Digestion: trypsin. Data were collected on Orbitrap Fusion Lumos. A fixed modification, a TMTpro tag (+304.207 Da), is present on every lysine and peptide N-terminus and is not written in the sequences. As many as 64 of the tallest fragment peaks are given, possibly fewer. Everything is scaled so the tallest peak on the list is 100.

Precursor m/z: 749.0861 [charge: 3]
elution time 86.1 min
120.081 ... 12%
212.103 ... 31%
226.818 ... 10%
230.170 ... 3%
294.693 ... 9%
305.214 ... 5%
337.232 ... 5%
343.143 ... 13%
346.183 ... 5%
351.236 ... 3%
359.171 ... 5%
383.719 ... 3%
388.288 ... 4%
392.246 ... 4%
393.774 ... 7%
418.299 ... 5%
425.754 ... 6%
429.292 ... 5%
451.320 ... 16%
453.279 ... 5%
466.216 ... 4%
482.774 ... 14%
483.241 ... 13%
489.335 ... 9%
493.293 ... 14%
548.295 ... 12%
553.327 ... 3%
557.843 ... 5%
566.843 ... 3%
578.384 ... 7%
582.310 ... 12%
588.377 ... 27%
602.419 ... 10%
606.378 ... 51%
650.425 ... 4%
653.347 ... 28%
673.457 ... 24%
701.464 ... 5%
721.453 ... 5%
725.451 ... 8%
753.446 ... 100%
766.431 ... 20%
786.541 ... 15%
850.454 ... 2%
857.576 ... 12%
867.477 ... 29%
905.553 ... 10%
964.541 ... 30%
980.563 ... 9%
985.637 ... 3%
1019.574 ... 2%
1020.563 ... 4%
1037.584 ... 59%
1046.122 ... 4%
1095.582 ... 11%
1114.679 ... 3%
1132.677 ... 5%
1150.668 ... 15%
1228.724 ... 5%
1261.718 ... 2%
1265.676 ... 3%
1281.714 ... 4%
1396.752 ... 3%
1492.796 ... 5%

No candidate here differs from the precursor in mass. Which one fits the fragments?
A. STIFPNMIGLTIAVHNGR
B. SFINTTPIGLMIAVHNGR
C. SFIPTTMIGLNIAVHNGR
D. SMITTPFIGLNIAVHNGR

Answer A: STIFPNMIGLTIAVHNGR. Matched b and y ions by option: 19 for A, 8 for B, 7 for C and 7 for D.

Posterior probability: 0.99
Peak labels:
- 120.081: Imm-F
- 212.103: internal-PN
- 305.214: intact tag
- 343.143: internal-PNM
- 346.183: y3
- 359.171: internal-FPN
- 383.719: y7^2
- 392.246: b1
- 466.216: y4-17
- 483.241: y4
- 493.293: b2
- 578.384: a3
- 582.310: y5
- 606.378: b3
- 653.347: y6
- 725.451: a4
- 753.446: b4
- 766.431: y7
- 850.454: y8-17
- 867.477: y8
- 964.541: b6
- 980.563: y9
- 1019.574: y10-18
- 1020.563: y10-17
- 1037.584: y10
- 1095.582: b7
- 1150.668: y11
- 1265.676: b9
- 1281.714: y12
- 1492.796: y14
Probably co-isolated: LAIALAQEGGIGFIHK (3+), giving y1 451.320, b2 489.335, y2 588.377, b3 602.419, b4 673.457, y3 701.464, b5 786.541, b6 857.576, y5 905.553, b7 985.637, b8 1114.679, y8 1132.677, b10 1228.724, y9 1261.718